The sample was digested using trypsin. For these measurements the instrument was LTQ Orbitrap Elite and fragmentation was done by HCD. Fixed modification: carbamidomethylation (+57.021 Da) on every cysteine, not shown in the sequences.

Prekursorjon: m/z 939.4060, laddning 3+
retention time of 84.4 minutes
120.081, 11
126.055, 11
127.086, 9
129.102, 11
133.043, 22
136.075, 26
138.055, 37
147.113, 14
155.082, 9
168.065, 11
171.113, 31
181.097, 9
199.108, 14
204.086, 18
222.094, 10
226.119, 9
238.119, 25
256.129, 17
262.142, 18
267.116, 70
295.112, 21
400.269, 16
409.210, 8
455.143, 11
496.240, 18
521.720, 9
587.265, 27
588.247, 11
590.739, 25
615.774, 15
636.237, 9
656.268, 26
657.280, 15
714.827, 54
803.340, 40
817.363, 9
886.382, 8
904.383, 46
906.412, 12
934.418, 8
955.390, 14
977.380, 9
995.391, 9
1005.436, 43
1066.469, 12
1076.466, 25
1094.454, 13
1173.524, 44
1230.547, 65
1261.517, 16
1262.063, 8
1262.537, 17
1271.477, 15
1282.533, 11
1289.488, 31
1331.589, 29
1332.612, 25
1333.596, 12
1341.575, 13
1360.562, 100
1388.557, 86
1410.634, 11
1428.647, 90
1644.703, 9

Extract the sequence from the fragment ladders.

Precursor m/z = 939.4060, charge = 3+, neutral mass = 2815.196 Da.

y ladder (C-terminus first), start = water + proton (19.018):
y1 147.113: +128.095 = K
y2 262.142: +115.029 = D
y3 409.210: +147.068 = F
y4 496.240: +87.030 = S
y5 656.268: +160.028 = C(+57.02)
y6 803.340: +147.072 = F
y7 904.383: +101.043 = T
y8 1005.436: +101.053 = T
y9 1076.466: +71.030 = A
y10 1173.524: +97.058 = P
y11 1230.547: +57.023 = G
y12 1331.589: +101.042 = T
y13 1428.647: +97.058 = P
MH+ exceeds the last y ion by 1387.56, corresponding to an unassigned stretch

Series: b; read from: N-terminus; start: a proton (1.007):
b2 295.112: +294.105 = possibly F + M(+15.99), or M + Y
b3 455.143: +160.031 = C(+57.02)
b? 955.390: +500.247 = an unassigned stretch
b? 1289.488: +334.098 = an unassigned stretch
b? 1388.557: +99.069 = V

Putting the steps together: {294.105}C{500.247}{334.098}VPTGPATTFCSFDK. This is not a full sequence.

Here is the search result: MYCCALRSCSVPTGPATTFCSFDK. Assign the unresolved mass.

Gap 294.105 -> MY (294.104)
Gap 500.247 -> C(cam)ALR (500.253)
Gap 334.098 -> SC(cam)S (334.095)
Whole peptide: calculated 2815.190 Da, measured 2815.196.

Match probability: 99%
What each peak is: 147.11 -> y1, 262.14 -> y2, 409.21 -> y3, 496.24 -> y4, 656.27 -> y5, 803.34 -> y6, 904.38 -> y7, 1005.44 -> y8, 1076.47 -> y9, 1173.52 -> y10, 587.27 -> y10 2+, 1230.55 -> y11, 615.77 -> y11 2+, 1331.59 -> y12, 1428.65 -> y13, 714.83 -> y13 2+, 295.11 -> b2, 455.14 -> b3, 955.39 -> b7, 521.72 -> b8 2+, 1289.49 -> b10, 1388.56 -> b11, 129.10 -> y1-H2O, 886.38 -> y7-H2O, 1410.63 -> y13-H2O, 1271.48 -> b10-H2O, 636.24 -> b10-H2O 2+, 267.12 -> a2, 1360.56 -> a11, 127.09 -> int GP-CO, 155.08 -> int GP, 171.11 -> int PT-CO, 181.10 -> int PT-H2O, 199.11 -> int PT, 226.12 -> int GPA, 238.12 -> int PTG-H2O, 256.13 -> int PTG, 120.08 -> Imm-F, 133.04 -> Imm-C(cam), 136.08 -> Imm-Y